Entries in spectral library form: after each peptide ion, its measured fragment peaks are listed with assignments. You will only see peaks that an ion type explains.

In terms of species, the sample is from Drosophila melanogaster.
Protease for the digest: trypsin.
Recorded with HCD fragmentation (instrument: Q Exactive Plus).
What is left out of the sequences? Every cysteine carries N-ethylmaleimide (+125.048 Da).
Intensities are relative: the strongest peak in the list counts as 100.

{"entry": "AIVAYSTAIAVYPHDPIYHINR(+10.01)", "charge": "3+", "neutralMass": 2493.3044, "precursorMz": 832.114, "peakList": [[185.129,100,"b2"],[200.139,17,"int(IN-CO)"],[228.135,11,"int(IN)"],[284.197,67,"b3"],[327.239,10,"a4"],[334.177,10,"int(VAY)"],[355.234,39,"b4"],[518.298,9,"b5"],[549.312,10,"y4"],[587.803,16,"y9++"],[636.331,48,"y10++"],[688.368,9,"b7-H2O"],[706.379,10,"b7"],[717.861,28,"y11++"],[767.399,10,"y12++"],[767.898,10,"y12++ 13C"],[777.418,10,"b8"],[802.916,35,"y13++"],[859.458,35,"y14++"],[894.976,27,"y15++"],[922.514,64,"y7"],[945.499,30,"y16++"],[989.016,63,"y17++"],[1037.548,13,"y8"],[1070.548,64,"y18++"],[1106.066,65,"y19++"],[1155.600,37,"b21++"],[1271.654,88,"y10"],[1434.713,42,"y11"],[1533.785,12,"y12"],[1604.825,14,"y13"]]}
Reliability: 0.99